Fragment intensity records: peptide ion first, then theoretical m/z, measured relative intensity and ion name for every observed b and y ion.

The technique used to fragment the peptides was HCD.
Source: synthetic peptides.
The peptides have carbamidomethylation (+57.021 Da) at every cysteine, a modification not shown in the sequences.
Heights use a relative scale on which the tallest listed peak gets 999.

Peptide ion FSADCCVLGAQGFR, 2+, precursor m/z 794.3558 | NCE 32
175.12 110 y1 | 235.11 160 b2 | 306.14 10 b3 | 322.19 30 y2 | 379.21 180 y3 |
421.17 110 b4 | 507.27 170 y4 | 578.30 160 y5 | 581.20 40 b5 | 584.27 10 y10 2+ |
635.33 999 y6 | 741.23 20 b6 | 748.41 859 y7 | 840.30 20 b7 | 847.48 350 y8 |
1007.51 360 y9 | 1167.54 260 y10 | 1282.57 210 y11 | 1353.60 120 y12 | 1440.64 40 y13

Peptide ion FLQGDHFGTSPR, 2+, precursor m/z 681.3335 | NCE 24
175.12 180 y1 | 261.16 320 b2 | 272.17 200 y2 | 359.20 140 y3 | 389.22 160 b3 |
401.20 110 y7 2+ | 487.23 100 y9 2+ | 517.27 270 y5 | 551.26 999 y10 2+ | 561.27 150 b5 |
607.80 290 y11 2+ | 664.34 320 y6 | 698.33 180 b6 | 801.40 350 y7 | 845.39 160 b7 |
916.43 170 y8 | 973.45 729 y9 | 1101.51 390 y10

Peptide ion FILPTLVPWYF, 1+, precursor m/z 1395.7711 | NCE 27
261.16 100 b2 | 374.24 100 b3 | 572.34 200 b5 | 612.28 999 y4 | 685.43 350 b6 |
711.35 180 y5 | 784.50 699 b7 | 1022.53 120 y8 | 1230.69 50 b10

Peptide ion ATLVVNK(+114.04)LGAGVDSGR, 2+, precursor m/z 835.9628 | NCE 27
175.12 60 y1 | 286.18 150 b3 | 319.17 180 y3 | 385.24 370 b4 | 434.20 160 y4 |
484.31 120 b5 | 537.29 90 y10 2+ | 590.29 220 y6 | 594.31 120 y11 2+ | 643.84 130 y12 2+ |
661.33 170 y7 | 693.38 180 y13 2+ | 718.35 829 y8 | 749.92 140 y14 2+ | 831.43 509 y9 |
840.49 130 b7 | 953.58 100 b8 | 1073.57 999 y10 | 1187.61 609 y11 | 1286.68 380 y12 |
1385.75 120 y13

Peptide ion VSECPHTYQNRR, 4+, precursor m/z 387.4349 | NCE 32
175.12 160 y1 | 187.11 20 b2 | 325.50 100 y7 3+ | 357.85 90 y8 3+ | 368.70 40 y5 2+ |
411.20 50 y9 3+ | 419.22 200 y6 2+ | 487.75 310 y7 2+ | 536.28 999 y8 2+ | 616.29 360 y9 2+ |
680.81 50 y10 2+ | 736.38 20 y5 | 837.43 30 y6

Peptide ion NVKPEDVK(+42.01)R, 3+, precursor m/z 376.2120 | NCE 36
173.12 10 y2 2+ | 175.12 450 y1 | 214.12 20 b2 | 222.65 50 y3 2+ | 280.16 110 y4 2+ |
345.22 999 y2 | 393.21 220 y6 2+ | 444.29 490 y3 | 457.26 40 y7 2+ | 559.32 410 y4 |
688.36 380 y5 | 785.42 589 y6

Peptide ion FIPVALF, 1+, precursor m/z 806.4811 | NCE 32
166.09 90 y1 | 261.16 430 b2 | 279.17 120 y2 | 350.21 130 y3 | 358.21 240 b3 |
449.28 20 y4 | 457.28 60 b4 | 528.32 569 b5 | 546.33 999 y5 | 641.40 80 b6 |
659.41 20 y6

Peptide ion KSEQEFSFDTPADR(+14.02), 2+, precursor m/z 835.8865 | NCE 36
189.13 769 y1 | 216.13 50 b2 | 304.16 50 y2 | 345.18 50 b3 | 472.25 350 y4 |
573.30 999 y5 | 602.28 30 b5 | 688.33 200 y6 | 835.39 629 y7 | 836.38 340 b7 |
922.43 559 y8 | 1069.49 559 y9 | 1098.47 100 b9 | 1198.54 400 y10 | 1199.52 60 b10 |
1326.60 160 y11 | 1455.64 60 y12 | 1542.67 240 y13

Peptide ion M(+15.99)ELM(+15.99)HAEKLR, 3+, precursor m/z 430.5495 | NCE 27
175.12 50 y1 | 208.65 50 y3 2+ | 277.09 130 b2 | 288.20 60 y2 | 308.69 250 y5 2+ |
337.64 110 b5 2+ | 373.15 20 b6 2+ | 377.22 430 y6 2+ | 416.30 260 y3 | 450.74 699 y7 2+ |
507.28 999 y8 2+ | 545.34 539 y4 | 571.80 619 y9 2+ | 616.38 589 y5 | 753.44 250 y6

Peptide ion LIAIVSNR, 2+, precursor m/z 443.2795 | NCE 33
175.12 200 y1 | 227.18 210 b2 | 289.16 10 y2 | 298.21 90 b3 | 376.19 90 y3 |
475.26 240 y4 | 588.35 200 y5 | 659.38 999 y6 | 772.47 60 y7

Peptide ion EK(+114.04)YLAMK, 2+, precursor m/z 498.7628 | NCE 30
147.11 809 y1 | 278.15 599 y2 | 349.19 959 y3 | 372.19 120 b2 | 434.24 60 y6 2+ |
462.27 450 y4 | 535.25 60 b3 | 625.34 999 y5 | 648.34 20 b4 | 719.37 90 b5 |
850.41 50 b6 | 867.48 50 y6

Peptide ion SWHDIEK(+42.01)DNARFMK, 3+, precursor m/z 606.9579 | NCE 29
147.11 140 y1 | 274.12 140 b2 | 278.15 20 y2 | 383.71 110 y6 2+ | 411.18 110 b3 |
441.22 20 y7 2+ | 469.72 10 b7 2+ | 526.20 60 b4 | 581.32 10 y4 | 590.79 100 y9 2+ |
639.29 50 b5 | 647.33 110 y10 2+ | 652.36 40 y5 | 697.83 100 b11 2+ | 704.85 519 y11 2+ |
766.40 60 y6 | 768.33 50 b6 | 771.36 120 b12 2+ | 773.38 999 y12 2+ | 836.88 90 b13 2+ |
866.42 20 y13 2+ | 881.43 90 y7 | 1051.54 30 y8 | 1053.46 20 b8 | 1180.58 30 y9 |
1293.66 30 y10

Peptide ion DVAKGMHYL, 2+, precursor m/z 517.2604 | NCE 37
132.10 404 y1 | 215.10 999 b2 | 286.14 96 b3 | 295.17 393 y2 | 370.18 287 b7 2+ |
374.69 149 y6 2+ | 410.21 128 y7 2+ | 432.22 680 y3 | 471.26 117 b5 | 563.26 74 y4 |
602.30 414 b6 | 620.29 446 y5 | 739.36 903 b7 | 748.38 372 y6 | 819.42 648 y7

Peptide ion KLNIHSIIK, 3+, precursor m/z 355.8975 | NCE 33
147.11 999 y1 | 242.19 219 b2 | 260.20 512 y2 | 299.19 73 y5 2+ | 303.69 171 b5 2+ |
347.21 146 b6 2+ | 355.73 49 y6 2+ | 356.23 195 b3 | 373.28 98 y3 | 403.75 49 b7 2+ |
412.75 73 y7 2+ | 460.31 390 y4 | 469.31 146 b4 | 597.37 292 y5 | 606.37 73 b5 |
693.40 122 b6 | 710.46 122 y6 | 824.50 98 y7